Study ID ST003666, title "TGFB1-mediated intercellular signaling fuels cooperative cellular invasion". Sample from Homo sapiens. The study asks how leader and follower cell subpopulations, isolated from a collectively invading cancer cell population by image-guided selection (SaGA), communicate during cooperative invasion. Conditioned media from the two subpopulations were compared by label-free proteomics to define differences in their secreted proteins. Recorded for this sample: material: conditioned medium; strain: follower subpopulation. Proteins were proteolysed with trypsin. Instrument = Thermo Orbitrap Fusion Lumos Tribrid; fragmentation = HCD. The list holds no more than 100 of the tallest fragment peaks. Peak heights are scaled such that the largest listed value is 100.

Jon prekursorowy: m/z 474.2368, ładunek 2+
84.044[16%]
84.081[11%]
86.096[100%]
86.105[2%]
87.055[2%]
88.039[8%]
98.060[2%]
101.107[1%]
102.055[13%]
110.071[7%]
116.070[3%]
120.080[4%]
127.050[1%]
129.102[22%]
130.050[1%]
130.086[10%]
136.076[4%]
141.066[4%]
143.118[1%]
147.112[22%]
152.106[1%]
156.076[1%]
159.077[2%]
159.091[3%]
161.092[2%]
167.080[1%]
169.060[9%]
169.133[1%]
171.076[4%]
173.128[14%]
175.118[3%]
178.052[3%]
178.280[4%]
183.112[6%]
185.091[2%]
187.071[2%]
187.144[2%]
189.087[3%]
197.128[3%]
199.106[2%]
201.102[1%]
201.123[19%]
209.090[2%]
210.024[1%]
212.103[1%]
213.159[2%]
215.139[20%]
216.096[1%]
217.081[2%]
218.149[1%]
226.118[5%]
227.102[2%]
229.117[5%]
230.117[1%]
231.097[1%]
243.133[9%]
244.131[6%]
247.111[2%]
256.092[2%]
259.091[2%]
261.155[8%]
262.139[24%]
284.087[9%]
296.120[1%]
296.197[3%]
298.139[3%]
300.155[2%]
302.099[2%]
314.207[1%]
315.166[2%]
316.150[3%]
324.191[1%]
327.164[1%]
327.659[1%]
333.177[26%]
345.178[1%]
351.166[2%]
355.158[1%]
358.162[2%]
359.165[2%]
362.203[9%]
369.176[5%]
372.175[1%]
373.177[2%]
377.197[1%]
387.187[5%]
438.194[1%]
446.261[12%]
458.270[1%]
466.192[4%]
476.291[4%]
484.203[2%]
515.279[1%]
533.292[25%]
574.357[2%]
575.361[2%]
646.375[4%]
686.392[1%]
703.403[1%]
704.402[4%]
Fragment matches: 86.096 imm. L/I, 333.177 y3+, 533.292 y5+, 262.139 y2+, 147.112 y1+, 129.102 y1-H2O+, 201.123 int(LS), 84.044 imm. E-H2O, 173.128 int(LS-CO), 102.055 a1+, 446.261 y4+, 84.081 imm. K-NH3, 130.086 y1-NH3+, 169.060 b2-H2O+, 284.087 b3-H2O+, 88.039 imm. D, 244.131 y2-H2O+, 183.112 int(LS-H2O), 229.117 int(DL), 387.187 int(SLAD), 646.375 y6+, 296.197 int(LSL-H2O), 316.150 y3-NH3+, 484.203 b5-H2O+, 159.077 a2+, 315.166 y3-H2O+, 300.155 int(LAD), 302.099 b3+, 187.071 b2+, 515.279 y5-H2O+, 101.107 imm. K, 314.207 int(LSL)
Possible identities:
* EGDLSLADK | confident, 99%
Chemical formula: C39H66N10O17; Calculated mass: 946.4607 Da; Precursor error: -1.8 ppm; Explained intensity: 67%; Backbone bonds with an ion: 7 of 8; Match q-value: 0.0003; Species: Homo sapiens; Precursor neutral mass: 946.459 Da; Termini: one end was not made by the enzyme; Residues whose order the peaks leave open: E1-G2